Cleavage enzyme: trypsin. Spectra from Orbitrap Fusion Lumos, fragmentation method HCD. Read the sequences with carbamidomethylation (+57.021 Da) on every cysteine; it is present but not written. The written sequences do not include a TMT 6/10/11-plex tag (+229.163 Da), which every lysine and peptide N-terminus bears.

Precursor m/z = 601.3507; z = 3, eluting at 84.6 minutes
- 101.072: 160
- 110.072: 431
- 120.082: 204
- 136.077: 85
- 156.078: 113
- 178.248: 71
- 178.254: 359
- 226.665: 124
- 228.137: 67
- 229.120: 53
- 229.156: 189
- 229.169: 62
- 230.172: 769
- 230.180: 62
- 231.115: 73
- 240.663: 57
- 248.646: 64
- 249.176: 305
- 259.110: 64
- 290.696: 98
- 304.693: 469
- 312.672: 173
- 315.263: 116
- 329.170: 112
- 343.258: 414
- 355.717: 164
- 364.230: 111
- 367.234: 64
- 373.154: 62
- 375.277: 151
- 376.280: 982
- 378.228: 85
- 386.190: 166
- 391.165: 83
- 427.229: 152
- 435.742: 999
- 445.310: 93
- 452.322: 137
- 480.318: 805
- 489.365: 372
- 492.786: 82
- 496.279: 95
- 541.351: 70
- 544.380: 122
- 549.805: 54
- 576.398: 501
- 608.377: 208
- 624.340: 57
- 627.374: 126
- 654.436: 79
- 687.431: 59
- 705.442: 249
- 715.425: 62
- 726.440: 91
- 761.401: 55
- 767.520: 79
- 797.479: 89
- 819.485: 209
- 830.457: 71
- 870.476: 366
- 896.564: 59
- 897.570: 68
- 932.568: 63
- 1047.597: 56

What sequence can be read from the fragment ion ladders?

Precursor m/z = 601.3507, charge = 3+, neutral mass = 1801.030 Da.

y series, reading in from the C-terminus, initial value water plus a proton (19.018):
y1 376.280: +357.262 = K(+229.16)
y2 489.365: +113.085 = L/I
y3 576.398: +87.033 = S
y4 705.442: +129.044 = E
y5 819.485: +114.043 = N
y6 932.568: +113.083 = L/I
y7 1047.597: +115.029 = D
From the last y ion to the intact peptide (MH+): 754.44 = an unread stretch

b ladder from the N-terminus, baseline proton = 1.007:
b1 343.258: +342.251 = L/I with the terminal +229.16
b2 480.318: +137.060 = H
b3 608.377: +128.059 = Q
b5 870.476: +262.099 = a gap consistent with D + F, or M + M

b 608.377 plus y 1047.597 differs from the neutral mass plus two protons by 147.07 = F

The matched sequence, LHQFDLNESIK, has a theoretical mass of 1801.014 Da. The ladders do not distinguish L from I.

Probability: 99%
Annotated peaks: {"101.072": "immonium Q", "110.072": "immonium H", "120.082": "immonium F", "228.137": "int LN", "229.120": "int DL", "230.172": "cleaved tag", "240.663": "b2^2+", "304.693": "b3^2+", "315.263": "a1", "343.258": "b1", "376.280": "y1", "378.228": "b4^2+", "391.165": "int QFD", "427.229": "b5-NH3^2+", "435.742": "b5^2+", "452.322": "a2", "480.318": "b2", "489.365": "y2", "576.398": "y3", "608.377": "b3", "687.431": "y4-H2O", "705.442": "y4", "819.485": "y5", "870.476": "b5", "932.568": "y6", "1047.597": "y7"}